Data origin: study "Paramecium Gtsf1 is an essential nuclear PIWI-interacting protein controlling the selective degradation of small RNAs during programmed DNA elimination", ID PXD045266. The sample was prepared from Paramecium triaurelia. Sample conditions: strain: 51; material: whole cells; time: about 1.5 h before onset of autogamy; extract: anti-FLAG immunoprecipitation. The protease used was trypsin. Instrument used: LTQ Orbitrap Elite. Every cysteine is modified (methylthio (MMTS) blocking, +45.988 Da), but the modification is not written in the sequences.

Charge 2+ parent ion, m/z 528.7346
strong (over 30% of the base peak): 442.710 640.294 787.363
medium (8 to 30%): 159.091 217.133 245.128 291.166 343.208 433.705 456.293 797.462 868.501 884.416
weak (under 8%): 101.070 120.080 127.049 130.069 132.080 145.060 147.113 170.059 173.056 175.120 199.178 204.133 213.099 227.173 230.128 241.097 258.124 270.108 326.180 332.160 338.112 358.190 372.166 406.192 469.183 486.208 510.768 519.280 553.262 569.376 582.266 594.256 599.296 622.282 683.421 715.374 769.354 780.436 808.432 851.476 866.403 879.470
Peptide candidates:
1. GDPFSFDSGK	almost certain
Modified residues: none
Theoretical neutral mass: 1055.4560 Da
Precursor mass error: -1.3 ppm
Matched intensity: 65%
Bond coverage: 8 of 9
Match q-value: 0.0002
From protein: Uncharacterized protein (POCTA_138.1.T0090058, A0A8S1SCR8)
Neutral mass: 1055.455 Da
Explained peaks: 147.113 = y1; 204.133 = y2; 291.166 = y3; 406.192 = y4; 553.262 = y5; 640.294 = y6; 787.363 = y7; 884.416 = y8; 442.710 = y8(2+); 173.056 = b2; 270.108 = b3; 622.282 = y6-18; 769.354 = y7-18; 866.403 = y8-18; 433.705 = y8-18(2+); 145.060 = a2; 217.133 = int PF-28; 245.128 = int PF; 332.160 = int PFS; 594.256 = int PFSFD; 120.080 = immonium F